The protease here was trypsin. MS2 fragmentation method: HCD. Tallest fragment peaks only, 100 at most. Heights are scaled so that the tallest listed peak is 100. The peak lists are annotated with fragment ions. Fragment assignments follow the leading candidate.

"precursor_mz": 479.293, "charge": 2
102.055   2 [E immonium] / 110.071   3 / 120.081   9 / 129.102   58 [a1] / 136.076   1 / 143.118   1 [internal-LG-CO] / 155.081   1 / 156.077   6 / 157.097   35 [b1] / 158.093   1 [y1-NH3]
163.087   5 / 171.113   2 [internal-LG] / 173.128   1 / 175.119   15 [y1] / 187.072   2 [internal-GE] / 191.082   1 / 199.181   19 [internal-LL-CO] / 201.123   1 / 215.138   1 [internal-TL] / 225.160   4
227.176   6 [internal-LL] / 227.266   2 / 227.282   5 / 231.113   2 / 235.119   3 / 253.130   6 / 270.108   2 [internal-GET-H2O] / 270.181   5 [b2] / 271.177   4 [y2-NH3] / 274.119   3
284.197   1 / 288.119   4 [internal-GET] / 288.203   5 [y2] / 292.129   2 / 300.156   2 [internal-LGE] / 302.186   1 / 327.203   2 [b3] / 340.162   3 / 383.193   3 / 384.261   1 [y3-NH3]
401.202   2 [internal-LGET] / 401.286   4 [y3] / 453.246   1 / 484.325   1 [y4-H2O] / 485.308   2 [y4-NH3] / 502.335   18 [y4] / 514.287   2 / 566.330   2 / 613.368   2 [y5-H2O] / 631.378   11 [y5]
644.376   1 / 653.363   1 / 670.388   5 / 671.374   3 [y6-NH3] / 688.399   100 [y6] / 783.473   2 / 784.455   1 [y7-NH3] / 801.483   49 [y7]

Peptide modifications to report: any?
Yes, the peptide bears carbamylation on the N-terminus.

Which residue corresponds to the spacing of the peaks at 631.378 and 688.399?
gap=57.021; residue=glycine (G); residue mass=57.021

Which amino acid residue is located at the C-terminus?
Arginine, R.

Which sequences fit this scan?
{"[+43.0058]-LLGETLLR": "probable, 90%"}

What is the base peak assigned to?
That's y6 at m/z 688.399, in other words the last 6 residues (GETLLR), charge 1+.

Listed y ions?
y1, y2, y3, y4, y5, y6 and y7.

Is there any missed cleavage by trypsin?
No.